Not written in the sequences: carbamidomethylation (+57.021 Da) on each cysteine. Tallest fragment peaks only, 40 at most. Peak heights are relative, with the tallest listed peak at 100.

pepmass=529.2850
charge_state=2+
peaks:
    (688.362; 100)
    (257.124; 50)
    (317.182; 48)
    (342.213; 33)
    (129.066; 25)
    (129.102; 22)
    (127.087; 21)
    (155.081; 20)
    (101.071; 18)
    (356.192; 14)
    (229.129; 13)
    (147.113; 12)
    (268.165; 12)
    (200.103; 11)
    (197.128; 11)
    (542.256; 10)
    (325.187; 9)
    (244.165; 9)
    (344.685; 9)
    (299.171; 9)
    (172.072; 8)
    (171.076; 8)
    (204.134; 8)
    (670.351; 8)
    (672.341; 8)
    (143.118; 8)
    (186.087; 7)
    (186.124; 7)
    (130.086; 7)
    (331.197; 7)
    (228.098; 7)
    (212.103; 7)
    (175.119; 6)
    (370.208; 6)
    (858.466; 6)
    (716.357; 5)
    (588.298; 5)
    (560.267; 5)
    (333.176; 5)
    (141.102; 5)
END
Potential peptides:
* GAAGIP[Oxidation]GGKGEK (prob. 70%)
Assigned peaks:
ion	m/z
a2	101.071
b2	129.066
y1-H2O	129.102
y1-NH3	130.086
y1	147.113
int(P[Oxidation]G)	171.076
int(GK)	186.124
b3	200.103
int(P[Oxidation]GG)	228.098
a4	229.129
b4	257.124
y3	333.176
a5	342.213
y7^2+	344.685
int(P[Oxidation]GGK)	356.192
b5	370.208
int(P[Oxidation]GGKGE)	542.256
y7-H2O	670.351
y7	688.362
y9	858.466

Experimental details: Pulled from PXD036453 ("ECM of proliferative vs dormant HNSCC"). Species in the dataset: Homo sapiens and Mus musculus. Proteolytic enzyme: trypsin. The measurements were made on LTQ Orbitrap Velos.